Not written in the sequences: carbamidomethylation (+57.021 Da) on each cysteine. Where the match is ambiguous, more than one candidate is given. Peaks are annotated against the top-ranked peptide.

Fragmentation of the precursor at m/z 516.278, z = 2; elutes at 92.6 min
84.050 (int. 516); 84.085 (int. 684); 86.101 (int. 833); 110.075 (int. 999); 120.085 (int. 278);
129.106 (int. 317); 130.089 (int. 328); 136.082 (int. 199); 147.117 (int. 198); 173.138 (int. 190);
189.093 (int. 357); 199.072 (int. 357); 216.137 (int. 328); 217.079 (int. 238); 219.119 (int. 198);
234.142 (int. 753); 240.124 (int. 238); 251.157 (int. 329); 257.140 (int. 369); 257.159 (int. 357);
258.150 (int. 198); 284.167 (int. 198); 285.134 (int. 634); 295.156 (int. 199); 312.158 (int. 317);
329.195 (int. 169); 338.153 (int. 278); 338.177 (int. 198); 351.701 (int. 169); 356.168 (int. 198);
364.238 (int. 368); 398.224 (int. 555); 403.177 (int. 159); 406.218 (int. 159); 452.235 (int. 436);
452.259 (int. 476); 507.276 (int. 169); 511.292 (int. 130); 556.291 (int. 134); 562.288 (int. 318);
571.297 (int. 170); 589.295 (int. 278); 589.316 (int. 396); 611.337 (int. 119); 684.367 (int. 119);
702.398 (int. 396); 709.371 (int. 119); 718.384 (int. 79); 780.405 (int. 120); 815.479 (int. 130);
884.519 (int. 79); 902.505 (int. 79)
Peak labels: 234.142 (y2 +SK) | 452.259 (y4 +FA) | 589.316 (y5 +H) | 295.156 (y5^2) | 702.398 (y6 +I) | 351.701 (y6^2) | 815.479 (y7 +L) | 902.505 (y8 +S) | 217.079 (b2 +ES) | 216.137 (y2-18) | 571.297 (y5-18) | 199.072 (b2-18) | 312.158 (b3-18) | 562.288 (b5-18) | 709.371 (b6-18) | 780.405 (b7-18) | 507.276 (precursor-18^2) | 364.238 (internal-LIH)
Peptide: ESLIHFASK
Confidence in the match: secure, 99%
Mods: none; Formula: C47H74N12O14; Theoretical neutral mass: 1030.5447 Da; Bond coverage: 6 of 8; Organism: Helicobacter pylori; Observed mass: 1030.541 Da; Order not fixed by the main ion series: F6-A7, S8-K9

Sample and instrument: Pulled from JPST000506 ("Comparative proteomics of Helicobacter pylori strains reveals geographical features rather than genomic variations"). Digestion was done with trypsin.